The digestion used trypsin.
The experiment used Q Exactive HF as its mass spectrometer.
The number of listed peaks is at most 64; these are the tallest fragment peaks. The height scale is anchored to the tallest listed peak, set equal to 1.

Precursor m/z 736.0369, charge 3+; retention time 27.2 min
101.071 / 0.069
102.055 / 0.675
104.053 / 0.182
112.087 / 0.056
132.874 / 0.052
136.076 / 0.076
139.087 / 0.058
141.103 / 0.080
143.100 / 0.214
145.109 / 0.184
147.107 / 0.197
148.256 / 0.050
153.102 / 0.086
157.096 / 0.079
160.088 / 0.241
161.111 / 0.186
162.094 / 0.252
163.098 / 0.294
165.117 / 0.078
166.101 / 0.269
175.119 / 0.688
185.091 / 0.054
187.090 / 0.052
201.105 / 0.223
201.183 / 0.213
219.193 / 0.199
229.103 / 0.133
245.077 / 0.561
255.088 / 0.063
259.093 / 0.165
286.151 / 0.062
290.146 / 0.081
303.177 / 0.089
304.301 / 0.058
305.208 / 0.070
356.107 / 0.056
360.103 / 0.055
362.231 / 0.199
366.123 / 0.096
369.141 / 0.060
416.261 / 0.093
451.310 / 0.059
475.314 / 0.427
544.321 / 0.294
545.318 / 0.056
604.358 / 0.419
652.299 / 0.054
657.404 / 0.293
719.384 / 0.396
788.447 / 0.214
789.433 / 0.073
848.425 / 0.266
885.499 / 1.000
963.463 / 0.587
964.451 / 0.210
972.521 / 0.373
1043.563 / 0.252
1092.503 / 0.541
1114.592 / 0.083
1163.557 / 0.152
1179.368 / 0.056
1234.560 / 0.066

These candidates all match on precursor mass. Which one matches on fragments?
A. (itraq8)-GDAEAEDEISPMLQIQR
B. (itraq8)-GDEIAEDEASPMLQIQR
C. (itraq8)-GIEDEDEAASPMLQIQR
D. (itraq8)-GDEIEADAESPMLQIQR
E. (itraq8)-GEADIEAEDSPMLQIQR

(itraq8)-GIEDEDEAASPMLQIQR, candidate C.

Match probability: 0.99
Peak annotations:
101.071 imm(Q)
102.055 imm(E)
104.053 imm(M)
112.087 imm(R-NH3)
157.096 int. SP-CO
175.119 y1
185.091 int. SP
245.077 int. ED
286.151 y2-NH3
303.177 y2
360.103 int. DED
362.231 b1
416.261 y3
475.314 b2
544.321 y4
604.358 b3
657.404 y5
719.384 b4
788.447 y6
848.425 b5
885.499 y7
963.463 b6
972.521 y8
1043.563 y9
1092.503 b7
1114.592 y10
1163.557 b8
1234.560 b9